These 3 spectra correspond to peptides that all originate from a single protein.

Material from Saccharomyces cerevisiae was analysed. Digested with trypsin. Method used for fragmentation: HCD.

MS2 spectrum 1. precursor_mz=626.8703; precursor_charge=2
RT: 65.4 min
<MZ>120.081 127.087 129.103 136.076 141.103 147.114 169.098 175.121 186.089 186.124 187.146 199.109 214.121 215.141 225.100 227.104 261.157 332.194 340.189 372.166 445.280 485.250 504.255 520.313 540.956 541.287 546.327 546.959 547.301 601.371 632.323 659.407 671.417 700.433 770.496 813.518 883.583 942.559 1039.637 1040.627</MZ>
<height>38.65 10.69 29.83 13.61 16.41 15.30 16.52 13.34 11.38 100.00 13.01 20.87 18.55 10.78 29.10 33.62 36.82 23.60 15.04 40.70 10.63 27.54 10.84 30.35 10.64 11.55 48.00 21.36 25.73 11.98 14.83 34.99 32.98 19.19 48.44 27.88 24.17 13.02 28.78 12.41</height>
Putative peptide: NVPEIVNLLNK
Probability correct: 99%
Fragment matches: y1-H2O at 129.103, y1 at 147.114, a2 at 186.124, b2 at 214.121, y2 at 261.157, PEI internal at 340.189, y9^2 at 520.313, y5 at 601.371, y6 at 700.433, y7 at 813.518, y8 at 942.559

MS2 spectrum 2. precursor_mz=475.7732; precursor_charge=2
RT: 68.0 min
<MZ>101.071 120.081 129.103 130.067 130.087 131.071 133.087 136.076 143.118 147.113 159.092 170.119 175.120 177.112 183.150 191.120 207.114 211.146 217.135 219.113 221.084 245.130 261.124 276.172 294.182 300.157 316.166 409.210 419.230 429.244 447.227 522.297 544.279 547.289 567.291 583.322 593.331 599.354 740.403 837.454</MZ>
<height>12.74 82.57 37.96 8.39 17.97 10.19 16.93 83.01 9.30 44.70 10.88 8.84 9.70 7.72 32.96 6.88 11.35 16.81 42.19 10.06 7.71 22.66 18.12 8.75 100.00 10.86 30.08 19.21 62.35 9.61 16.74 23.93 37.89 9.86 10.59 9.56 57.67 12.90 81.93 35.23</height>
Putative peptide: LPFALDFK
Probability correct: 99%
Fragment matches: imm(F) at 120.081, y1-H2O at 129.103, y1-NH3 at 130.087, y1 at 147.113, a2 at 183.150, FA-CO internal at 191.120, b2 at 211.146, PF-CO internal at 217.135, FA internal at 219.113, PF internal at 245.130, y2-H2O at 276.172, y2 at 294.182, ALD internal at 300.157, PFA internal at 316.166, y3 at 409.210, y7^2 at 419.230, FALD internal at 447.227, y4 at 522.297, PFALD internal at 544.279, y5 at 593.331, y6 at 740.403, y7 at 837.454

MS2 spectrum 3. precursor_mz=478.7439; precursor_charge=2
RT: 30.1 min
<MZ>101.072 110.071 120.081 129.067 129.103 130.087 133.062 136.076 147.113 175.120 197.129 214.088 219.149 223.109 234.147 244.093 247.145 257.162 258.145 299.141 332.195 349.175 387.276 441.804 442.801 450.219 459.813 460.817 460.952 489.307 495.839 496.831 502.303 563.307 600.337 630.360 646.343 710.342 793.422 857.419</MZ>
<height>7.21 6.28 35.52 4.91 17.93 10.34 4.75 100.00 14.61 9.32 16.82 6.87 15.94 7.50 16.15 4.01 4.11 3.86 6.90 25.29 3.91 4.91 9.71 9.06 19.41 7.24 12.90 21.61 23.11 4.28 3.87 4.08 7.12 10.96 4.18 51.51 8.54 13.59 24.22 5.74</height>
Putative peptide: VFM(ox)LTDSK
Probability correct: 99%
Fragment matches: imm(F) at 120.081, y1-H2O at 129.103, y1-NH3 at 130.087, y1 at 147.113, a2 at 219.149, y2 at 234.147, b2 at 247.145, y3 at 349.175, y4 at 450.219, y5 at 563.307, y6-CH4SO at 646.343, y6 at 710.342, y7 at 857.419

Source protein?
ATP-dependent RNA helicase MRH4, mitochondrial (MRH4, P53166).

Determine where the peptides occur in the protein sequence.
LPFALDFK (347-354), NVPEIVNLLNK (400-410), VFMLTDSK (535-542).

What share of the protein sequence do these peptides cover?
Covered residues: 27/561 (5%).